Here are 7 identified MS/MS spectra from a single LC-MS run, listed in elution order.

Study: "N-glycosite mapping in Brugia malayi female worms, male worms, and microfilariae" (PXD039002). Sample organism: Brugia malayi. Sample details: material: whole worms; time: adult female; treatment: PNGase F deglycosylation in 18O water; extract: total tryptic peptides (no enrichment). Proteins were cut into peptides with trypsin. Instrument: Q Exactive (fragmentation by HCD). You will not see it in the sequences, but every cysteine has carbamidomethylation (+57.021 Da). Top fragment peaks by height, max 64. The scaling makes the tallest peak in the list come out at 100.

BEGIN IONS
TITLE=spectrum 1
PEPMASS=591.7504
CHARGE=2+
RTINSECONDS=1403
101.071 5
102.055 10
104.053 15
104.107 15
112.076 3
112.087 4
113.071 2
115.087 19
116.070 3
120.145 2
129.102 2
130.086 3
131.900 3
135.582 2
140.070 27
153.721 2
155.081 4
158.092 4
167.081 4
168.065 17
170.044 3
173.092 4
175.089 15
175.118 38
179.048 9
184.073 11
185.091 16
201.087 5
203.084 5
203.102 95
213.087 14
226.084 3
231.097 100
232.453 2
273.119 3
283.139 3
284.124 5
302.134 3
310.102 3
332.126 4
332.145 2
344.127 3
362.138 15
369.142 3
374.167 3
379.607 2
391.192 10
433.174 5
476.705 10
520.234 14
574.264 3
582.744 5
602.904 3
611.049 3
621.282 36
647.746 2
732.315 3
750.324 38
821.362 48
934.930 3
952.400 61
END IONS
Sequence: TEMAETETDR - almost certain
Theoretical neutral mass: 1181.4870 Da; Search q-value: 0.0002
Peak labels: y1 (175.118), y3 (391.192), y4 (520.234), y5 (621.282), y6 (750.324), y7 (821.362), y8 (952.400), y8(2+) (476.705), b2 (231.097), b3 (362.138), b4 (433.174), y1-NH3 (158.092), y2-NH3 (273.119), y3-NH3 (374.167), y6-H2O (732.315), b2-H2O (213.087), b3-H2O (344.127), a2 (203.102), parent-H2O(2+) (582.744), internal AE-CO (173.092), internal MA-CO (175.089), internal AE (201.087), internal MA (203.084), internal AET-H2O (284.124), internal AET (302.134), internal EMA (332.126), internal TET (332.145), immonium E (102.055), immonium M (104.053), immonium R-NH3 (112.087)

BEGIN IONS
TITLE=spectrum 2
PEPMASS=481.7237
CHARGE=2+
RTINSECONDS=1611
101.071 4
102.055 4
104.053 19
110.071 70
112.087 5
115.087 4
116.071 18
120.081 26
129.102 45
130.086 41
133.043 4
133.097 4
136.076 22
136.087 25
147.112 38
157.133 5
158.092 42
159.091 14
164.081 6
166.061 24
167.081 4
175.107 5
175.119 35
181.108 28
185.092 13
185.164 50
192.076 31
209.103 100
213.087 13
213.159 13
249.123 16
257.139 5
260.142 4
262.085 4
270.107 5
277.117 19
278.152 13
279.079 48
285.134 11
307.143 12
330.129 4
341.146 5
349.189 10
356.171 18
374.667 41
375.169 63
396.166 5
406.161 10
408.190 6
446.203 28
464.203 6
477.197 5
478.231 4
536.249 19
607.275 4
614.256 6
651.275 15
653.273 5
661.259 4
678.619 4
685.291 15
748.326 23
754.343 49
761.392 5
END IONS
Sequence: AHFEEAMK - almost certain
Theoretical neutral mass: 961.4328 Da; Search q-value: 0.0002
Peak labels: y1 (147.112), y2 (278.152), y3 (349.189), y4 (478.231), y5 (607.275), y6 (754.343), y7(2+) (446.203), b2 (209.103), b3 (356.171), b5 (614.256), b6 (685.291), y1-H2O (129.102), y1-NH3 (130.086), y2-H2O (260.142), a2 (181.108), internal EEA (330.129), internal FEE (406.161), internal FEEA (477.197), immonium E (102.055), immonium M (104.053), immonium H (110.071), immonium F (120.081)
Likely also present: LVPDGATCK (2+, m/z 480.74): b2 (213.159), y2 (307.143), y3 (408.190), y5 (536.249), y6 (651.275), y7 (748.326)

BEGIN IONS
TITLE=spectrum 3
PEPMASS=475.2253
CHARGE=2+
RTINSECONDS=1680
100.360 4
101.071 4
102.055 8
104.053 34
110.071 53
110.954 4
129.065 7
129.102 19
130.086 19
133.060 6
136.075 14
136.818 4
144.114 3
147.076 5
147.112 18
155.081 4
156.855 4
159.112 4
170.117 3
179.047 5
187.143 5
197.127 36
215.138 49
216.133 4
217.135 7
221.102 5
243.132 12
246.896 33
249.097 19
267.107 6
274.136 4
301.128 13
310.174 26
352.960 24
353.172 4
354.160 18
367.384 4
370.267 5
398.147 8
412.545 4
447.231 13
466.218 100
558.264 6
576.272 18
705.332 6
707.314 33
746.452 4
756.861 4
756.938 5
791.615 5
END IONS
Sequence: ELMEHYK - almost certain
Theoretical neutral mass: 948.4375 Da; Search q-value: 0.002
Peak labels: y1 (147.112), y2 (310.174), y3 (447.231), y4 (576.272), y5 (707.314), y5(2+) (354.160), b2 (243.132), y1-H2O (129.102), y1-NH3 (130.086), y4-H2O (558.264), a1 (102.055), a2 (215.138), parent-H2O(2+) (466.218), internal EH-H2O (249.097), internal EH (267.107), internal HY (301.128), internal MEH (398.147), immonium M (104.053), immonium H (110.071), immonium Y (136.075)

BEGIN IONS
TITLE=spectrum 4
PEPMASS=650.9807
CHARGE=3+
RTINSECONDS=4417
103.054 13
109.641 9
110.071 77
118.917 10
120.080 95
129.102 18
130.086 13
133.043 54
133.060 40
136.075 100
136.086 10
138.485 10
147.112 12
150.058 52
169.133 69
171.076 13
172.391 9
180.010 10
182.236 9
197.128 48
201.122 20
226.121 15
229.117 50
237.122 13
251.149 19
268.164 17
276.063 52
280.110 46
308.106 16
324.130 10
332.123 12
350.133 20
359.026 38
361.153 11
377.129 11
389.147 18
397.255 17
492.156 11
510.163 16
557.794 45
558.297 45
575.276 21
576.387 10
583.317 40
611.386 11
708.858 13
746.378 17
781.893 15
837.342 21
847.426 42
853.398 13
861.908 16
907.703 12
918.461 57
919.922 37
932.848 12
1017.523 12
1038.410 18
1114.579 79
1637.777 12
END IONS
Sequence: IDCFSDVPVATYGEHLK - almost certain
Theoretical neutral mass: 1949.9193 Da; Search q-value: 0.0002
Peak labels: y1 (147.112), y3 (397.255), y5 (583.317), y6 (746.378), y7 (847.426), y8 (918.461), y9 (1017.523), y10 (1114.579), y10(2+) (557.794), y14(2+) (781.893), y15(2+) (861.908), b2 (229.117), b3 (389.147), b7 (837.342), y1-H2O (129.102), y1-NH3 (130.086), y15-NH3(2+) (853.398), a2 (201.122), a3 (361.153), internal VP-CO (169.133), internal VP (197.128), internal HL (251.149), internal PVA (268.164), internal DC (276.063), internal CF-CO (280.110), internal CF (308.106), internal GEH (324.130), internal FSD-H2O (332.123), internal FSD (350.133), internal DCFS (510.163), immonium H (110.071), immonium F (120.080), immonium C(cam) (133.043), immonium Y (136.075), y10(2+) 13C (558.297)

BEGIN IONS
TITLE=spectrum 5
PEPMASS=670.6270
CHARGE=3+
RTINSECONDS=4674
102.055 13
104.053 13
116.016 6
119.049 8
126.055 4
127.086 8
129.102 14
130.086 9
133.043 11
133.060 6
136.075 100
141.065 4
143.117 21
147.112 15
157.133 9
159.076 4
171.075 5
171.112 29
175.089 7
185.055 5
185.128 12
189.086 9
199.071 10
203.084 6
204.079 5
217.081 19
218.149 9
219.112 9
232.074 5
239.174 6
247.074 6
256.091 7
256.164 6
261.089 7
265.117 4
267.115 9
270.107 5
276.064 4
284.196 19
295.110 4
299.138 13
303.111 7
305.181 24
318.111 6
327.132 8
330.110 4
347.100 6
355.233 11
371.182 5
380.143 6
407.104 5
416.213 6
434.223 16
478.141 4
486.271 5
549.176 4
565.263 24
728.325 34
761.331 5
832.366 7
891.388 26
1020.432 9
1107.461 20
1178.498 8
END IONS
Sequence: VAIAMDCAASEYYMESAK - almost certain
Theoretical neutral mass: 2008.8580 Da; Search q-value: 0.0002
Peak labels: y1 (147.112), y2 (218.149), y3 (305.181), y4 (434.223), y5 (565.263), y6 (728.325), y7 (891.388), y8 (1020.432), y9 (1107.461), y10 (1178.498), b2 (171.112), b3 (284.196), b4 (355.233), b5 (486.271), b7 (761.331), b8 (832.366), y1-H2O (129.102), y1-NH3 (130.086), y4-H2O (416.213), a2 (143.117), internal AS-H2O (141.065), internal AI-CO (157.133), internal AS (159.076), internal AM-CO (175.089), internal AI (185.128), internal SE-CO (189.086), internal SE-H2O (199.071), internal AM (203.084), internal CA-CO (204.079), internal SE (217.081), internal CA (232.074), internal MD (247.074), internal AIA (256.164), internal ME (261.089), internal YM-CO (267.115), internal DC (276.064), internal YM (295.110), internal YY-CO (299.138), internal CAA (303.111), internal AMD (318.111), internal YY (327.132), internal DCA (347.100), internal SEY (380.143), internal MDC (407.104), internal AMDC (478.141), immonium E (102.055), immonium M (104.053), immonium C(cam) (133.043), immonium Y (136.075)

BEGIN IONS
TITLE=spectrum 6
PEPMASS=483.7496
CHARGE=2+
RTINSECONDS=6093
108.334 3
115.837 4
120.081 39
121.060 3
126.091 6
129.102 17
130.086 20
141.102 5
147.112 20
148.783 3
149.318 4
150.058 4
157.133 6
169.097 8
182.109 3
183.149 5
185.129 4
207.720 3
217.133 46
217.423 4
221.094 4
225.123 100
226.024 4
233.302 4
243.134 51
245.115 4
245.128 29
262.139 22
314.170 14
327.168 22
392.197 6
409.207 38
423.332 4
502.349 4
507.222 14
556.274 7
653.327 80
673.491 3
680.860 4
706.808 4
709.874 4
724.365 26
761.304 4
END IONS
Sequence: [+42.0106]-SLAPFFDK - almost certain
Theoretical neutral mass: 965.4858 Da; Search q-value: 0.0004
Peak labels: y1 (147.112), y2 (262.139), y3 (409.207), y4 (556.274), y5 (653.327), y5(2+) (327.168), y6 (724.365), b2 (243.134), b3 (314.170), y1-H2O (129.102), y1-NH3 (130.086), y2-NH3 (245.115), b2-H2O (225.123), internal AP-CO (141.102), internal LA-CO (157.133), internal AP (169.097), internal LA (185.129), internal PF-CO (217.133), internal PF (245.128), internal PFF (392.197), internal PFFD (507.222), immonium F (120.081)

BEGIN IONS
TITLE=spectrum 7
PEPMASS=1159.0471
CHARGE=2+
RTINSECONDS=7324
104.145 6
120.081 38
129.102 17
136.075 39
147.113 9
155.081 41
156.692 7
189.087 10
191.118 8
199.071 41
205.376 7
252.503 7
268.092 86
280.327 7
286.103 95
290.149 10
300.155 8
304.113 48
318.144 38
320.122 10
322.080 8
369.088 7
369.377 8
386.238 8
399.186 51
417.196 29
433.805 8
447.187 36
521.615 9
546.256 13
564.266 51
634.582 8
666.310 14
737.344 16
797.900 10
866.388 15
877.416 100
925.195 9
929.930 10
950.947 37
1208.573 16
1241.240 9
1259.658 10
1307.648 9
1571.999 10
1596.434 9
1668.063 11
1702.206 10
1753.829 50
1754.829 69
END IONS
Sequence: DTSLFPGYEVSGVVEAFGDEAK - highly likely
Theoretical neutral mass: 2316.0798 Da; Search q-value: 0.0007
Peak labels: y1 (147.113), y6 (666.310), y7 (737.344), y8 (866.388), y12 (1208.573), y13 (1307.648), y17 (1753.829), y17(2+) (877.416), y18(2+) (950.947), b3 (304.113), b4 (417.196), b5 (564.266), y1-H2O (129.102), b2-H2O (199.071), b3-H2O (286.103), b4-H2O (399.186), b5-H2O (546.256), a2 (189.087), internal PG (155.081), internal VEA (300.155), internal PGY (318.144), internal FGD (320.122), internal PGYE (447.187), immonium F (120.081), immonium Y (136.075), y17 13C (1754.829)